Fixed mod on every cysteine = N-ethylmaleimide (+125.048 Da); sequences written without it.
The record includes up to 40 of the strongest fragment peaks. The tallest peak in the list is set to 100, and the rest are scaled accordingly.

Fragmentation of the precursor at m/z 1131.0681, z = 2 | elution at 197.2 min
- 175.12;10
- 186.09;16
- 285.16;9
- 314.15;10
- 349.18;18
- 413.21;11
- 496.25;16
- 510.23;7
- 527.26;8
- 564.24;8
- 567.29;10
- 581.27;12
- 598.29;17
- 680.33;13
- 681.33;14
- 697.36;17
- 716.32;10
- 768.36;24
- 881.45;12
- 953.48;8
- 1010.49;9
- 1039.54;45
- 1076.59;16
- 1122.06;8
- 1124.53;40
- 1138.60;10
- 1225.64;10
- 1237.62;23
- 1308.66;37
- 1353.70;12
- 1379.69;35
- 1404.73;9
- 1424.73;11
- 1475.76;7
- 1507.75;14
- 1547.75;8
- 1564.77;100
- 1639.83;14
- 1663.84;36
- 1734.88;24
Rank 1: GQVNQAVGQAAINELSNAFSSR [almost certain]
Chemical formula: C94H153N31O34
Monoisotopic mass: 2260.1196 Da
Matched intensity: 78%
Backbone bonds with an ion: 18 of 21
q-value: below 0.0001
Species: Drosophila melanogaster
Neutral mass: 2260.122 Da
Assigned peaks: y_1 (175.12), y_3 (349.18), y_4 (496.25), y_5 (567.29), y_6 (681.33), y_7 (768.36), y_8 (881.45), y_9 (1010.49), y_10 (1124.53), y_11 (1237.62), y_12 (1308.66), y_13 (1379.69), y_14 (1507.75), y_15 (1564.77), y_16 (1663.84), y_17 (1734.88), b_2 (186.09), b_3 (285.16), b_5 (527.26), b_6 (598.29), b_7 (697.36), b_10 (953.48), y_15-NH3 (1547.75), b_5-NH3 (510.23), b_6-NH3 (581.27), b_15-H2O (1475.76), p-H2O^2 (1122.06), int. NQA (314.15), int. VNQA (413.21)

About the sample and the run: Organism of origin: Drosophila melanogaster. Recorded for this sample: strain: S2R+; material: cells; genotype: control knockdown (lacZ dsRNA). For digestion, trypsin was used. Fragment spectra were generated by HCD and measured on Q Exactive Plus.